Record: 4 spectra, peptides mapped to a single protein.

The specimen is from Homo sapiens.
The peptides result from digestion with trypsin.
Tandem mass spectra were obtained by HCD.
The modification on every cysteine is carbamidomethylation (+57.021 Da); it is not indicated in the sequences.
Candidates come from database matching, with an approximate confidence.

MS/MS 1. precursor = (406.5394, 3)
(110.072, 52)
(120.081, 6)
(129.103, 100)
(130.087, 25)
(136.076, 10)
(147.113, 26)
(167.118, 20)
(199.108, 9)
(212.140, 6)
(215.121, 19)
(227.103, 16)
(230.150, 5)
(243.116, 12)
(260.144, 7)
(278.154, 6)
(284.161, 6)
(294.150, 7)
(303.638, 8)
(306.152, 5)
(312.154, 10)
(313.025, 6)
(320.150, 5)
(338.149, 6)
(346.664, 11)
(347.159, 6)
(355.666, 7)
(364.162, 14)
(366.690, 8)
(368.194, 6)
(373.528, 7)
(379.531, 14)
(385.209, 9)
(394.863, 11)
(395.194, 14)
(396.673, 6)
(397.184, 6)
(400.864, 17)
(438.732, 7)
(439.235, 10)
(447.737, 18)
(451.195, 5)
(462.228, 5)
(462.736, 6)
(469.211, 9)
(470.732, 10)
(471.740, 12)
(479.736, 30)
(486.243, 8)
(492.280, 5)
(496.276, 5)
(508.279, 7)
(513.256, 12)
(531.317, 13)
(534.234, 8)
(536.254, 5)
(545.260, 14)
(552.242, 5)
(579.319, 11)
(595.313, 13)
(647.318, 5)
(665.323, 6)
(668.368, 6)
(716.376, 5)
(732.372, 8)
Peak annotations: 147.113 [y1 +K], 294.150 [y2 +M[Oxidation]], 508.279 [y4 +TL], 595.313 [y5 +S], 732.372 [y6 +H], 366.690 [y6++], 479.736 [y8++ +PE], 545.260 [y9++ +M], 260.144 [b2 +KM], 486.243 [b4 +PE], 312.154 [b5++ +H], 355.666 [b6++ +S], 462.736 [b8++ +TL], 536.254 [b9++ +M[Oxidation]], 129.103 [y1-H2O], 130.087 [y1-NH3], 230.150 [y2-CH4SO], 531.317 [y5-CH4SO], 447.737 [y8-CH4SO++], 470.732 [y8-H2O++], 513.256 [y9-CH4SO++], 243.116 [b2-NH3], 469.211 [b4-NH3], 303.638 [b5-NH3++], 346.664 [b6-H2O++], 347.159 [b6-NH3++], 397.184 [b7-H2O++], 385.209 [precursor-CH4SO+++], 400.864 [precursor-NH3+++], 199.108 [int. PE-CO], 227.103 [int. PE], 364.162 [int. PEH], 439.235 [int. HSTL], 451.195 [int. PEHS], 552.242 [int. PEHST], 665.323 [int. PEHSTL], 110.072 [immonium H]
Leading candidate: KMPEHSTLM[Oxidation]K 0.99

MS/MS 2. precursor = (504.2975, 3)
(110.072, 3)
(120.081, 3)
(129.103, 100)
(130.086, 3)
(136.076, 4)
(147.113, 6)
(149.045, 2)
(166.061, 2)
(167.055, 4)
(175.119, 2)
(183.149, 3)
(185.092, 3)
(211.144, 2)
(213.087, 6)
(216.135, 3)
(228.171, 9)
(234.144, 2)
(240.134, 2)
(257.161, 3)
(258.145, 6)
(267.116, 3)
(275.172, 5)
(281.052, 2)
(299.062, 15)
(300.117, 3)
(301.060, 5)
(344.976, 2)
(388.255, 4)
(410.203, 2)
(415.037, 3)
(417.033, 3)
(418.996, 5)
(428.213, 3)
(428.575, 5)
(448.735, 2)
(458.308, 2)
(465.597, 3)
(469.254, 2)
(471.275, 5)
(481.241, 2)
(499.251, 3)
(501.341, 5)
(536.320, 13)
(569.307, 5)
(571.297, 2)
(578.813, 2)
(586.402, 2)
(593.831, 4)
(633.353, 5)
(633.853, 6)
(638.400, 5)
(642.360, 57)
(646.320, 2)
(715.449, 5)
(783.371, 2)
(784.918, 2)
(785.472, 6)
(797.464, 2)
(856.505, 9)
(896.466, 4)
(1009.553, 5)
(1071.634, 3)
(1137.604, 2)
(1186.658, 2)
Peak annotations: 147.113 [y1 +K], 275.172 [y2 +Q], 388.255 [y3 +L], 501.341 [y4 +L], 638.400 [y5 +H], 785.472 [y6 +F], 856.505 [y7 +A], 1071.634 [y9 +SK], 536.320 [y9++], 1186.658 [y10 +D], 593.831 [y10++], 642.360 [y11++ +P], 428.575 [y11+++], 471.275 [y12+++ +K], 228.171 [b2 +VK], 129.103 [y1-H2O], 130.086 [y1-NH3], 257.161 [y2-H2O], 258.145 [y2-NH3], 633.353 [y11-H2O++], 211.144 [b2-NH3], 300.117 [int. PDS], 428.213 [int. KPDS], 469.254 [int. AFHL], 499.251 [int. PDSKA], 646.320 [int. PDSKAF], 110.072 [immonium H], 120.081 [immonium F], 633.853 [y11-H2O++ M+1]
Leading candidate: VKPDSKAFHLLQK 0.99

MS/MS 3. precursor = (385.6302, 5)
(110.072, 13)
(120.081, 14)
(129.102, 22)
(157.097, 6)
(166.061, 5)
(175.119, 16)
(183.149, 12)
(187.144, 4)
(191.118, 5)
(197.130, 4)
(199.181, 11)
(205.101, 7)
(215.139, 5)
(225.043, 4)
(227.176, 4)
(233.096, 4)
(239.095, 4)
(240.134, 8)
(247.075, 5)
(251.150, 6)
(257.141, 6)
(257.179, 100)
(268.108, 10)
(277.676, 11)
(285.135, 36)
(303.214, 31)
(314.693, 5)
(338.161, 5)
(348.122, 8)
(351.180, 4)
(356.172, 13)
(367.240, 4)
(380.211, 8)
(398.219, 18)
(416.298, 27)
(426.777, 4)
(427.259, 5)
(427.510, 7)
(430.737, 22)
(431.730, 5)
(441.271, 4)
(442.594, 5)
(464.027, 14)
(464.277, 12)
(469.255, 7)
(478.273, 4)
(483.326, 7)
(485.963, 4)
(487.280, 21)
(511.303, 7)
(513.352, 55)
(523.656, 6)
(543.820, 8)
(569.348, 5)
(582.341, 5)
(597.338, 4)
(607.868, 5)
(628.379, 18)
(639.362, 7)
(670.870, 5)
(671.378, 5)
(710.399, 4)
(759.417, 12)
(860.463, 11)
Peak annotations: 175.119 [y1 +R], 303.214 [y2 +K], 416.298 [y3 +I], 513.352 [y4 +P], 257.179 [y4++], 628.379 [y5 +D], 314.693 [y5++], 759.417 [y6 +M], 380.211 [y6++], 860.463 [y7 +T], 430.737 [y7++], 487.280 [y8++ +L], 543.820 [y9++ +L], 607.868 [y10++ +K], 485.963 [y12+++ +LQ], 523.656 [y13+++ +L], 569.348 [y14+++ +H], 356.172 [b3 +AFH], 469.255 [b4 +L], 582.341 [b5 +L], 710.399 [b6 +Q], 478.273 [y8-H2O++], 338.161 [b3-H2O], 191.118 [a2], 187.144 [int. LT-CO], 197.130 [int. LT-H2O], 199.181 [int. LL-CO], 205.101 [int. TM-CO], 215.139 [int. LT], 227.176 [int. LL], 233.096 [int. TM], 247.075 [int. MD], 251.150 [int. HL], 257.141 [int. FH-CO], 285.135 [int. FH], 348.122 [int. TMD], 398.219 [int. FHL], 483.326 [int. LLQK], 511.303 [int. FHLL], 110.072 [immonium H], 120.081 [immonium F]
Leading candidate: AFHLLQKLLTMDPIKR 0.99

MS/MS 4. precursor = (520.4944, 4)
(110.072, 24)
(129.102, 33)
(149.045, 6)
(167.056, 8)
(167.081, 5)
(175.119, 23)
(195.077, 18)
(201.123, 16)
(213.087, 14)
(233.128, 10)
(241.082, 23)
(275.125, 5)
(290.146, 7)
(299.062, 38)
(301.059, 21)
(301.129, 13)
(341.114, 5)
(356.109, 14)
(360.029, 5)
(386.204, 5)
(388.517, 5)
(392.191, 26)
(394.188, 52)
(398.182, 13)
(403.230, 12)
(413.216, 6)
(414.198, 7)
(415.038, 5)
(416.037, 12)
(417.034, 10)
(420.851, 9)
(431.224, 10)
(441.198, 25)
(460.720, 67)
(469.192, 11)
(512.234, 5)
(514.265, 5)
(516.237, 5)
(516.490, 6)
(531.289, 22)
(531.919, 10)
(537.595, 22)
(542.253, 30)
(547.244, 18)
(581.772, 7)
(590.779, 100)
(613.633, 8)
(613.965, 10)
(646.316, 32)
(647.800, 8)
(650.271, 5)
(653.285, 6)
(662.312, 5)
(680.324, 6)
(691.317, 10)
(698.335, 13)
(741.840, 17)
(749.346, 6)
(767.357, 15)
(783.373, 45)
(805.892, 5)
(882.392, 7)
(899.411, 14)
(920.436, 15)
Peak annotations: 175.119 [y1 +R], 290.146 [y2 +D], 403.230 [y3 +L], 531.289 [y4 +Q], 646.316 [y5 +D], 783.373 [y6 +H], 392.191 [y6++], 920.436 [y7 +H], 460.720 [y7++], 542.253 [y8++ +Y], 590.779 [y9++ +P], 394.188 [y9+++], 647.800 [y10++ +N], 691.317 [y11++ +S], 741.840 [y12++ +T], 805.892 [y13++ +K], 537.595 [y13+++], 613.633 [y15+++ +DI], 241.082 [b2 +[Gln->pyro-Glu]-QE], 356.109 [b3 +D], 469.192 [b4 +I], 698.335 [b6 +KT], 899.411 [b8 +SN], 386.204 [y3-NH3], 514.265 [y4-NH3], 581.772 [y9-H2O++], 680.324 [b6-H2O], 767.357 [b7-H2O], 882.392 [b8-NH3], 213.087 [a2], 441.198 [a4], 516.237 [precursor-NH3++++], 275.125 [int. HH], 301.129 [int. YH], 398.182 [int. PYH], 431.224 [int. KTSN], 650.271 [int. PYHHD], 110.072 [immonium H], 516.490 [precursor-NH3++++ M+1], 613.965 [y15+++ M+1]
Leading candidate: [Gln->pyro-Glu]-QEDIKTSNPYHHDQLDR 0.99

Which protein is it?
Cyclin-dependent kinase 8 (CDK8, P49336).

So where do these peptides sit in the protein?
QEDIKTSNPYHHDQLDR (238-254), KMPEHSTLMK (272-281), VKPDSKAFHLLQK (302-314), AFHLLQKLLTMDPIKR (308-323).

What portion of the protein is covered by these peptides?
49/464 residues (11%).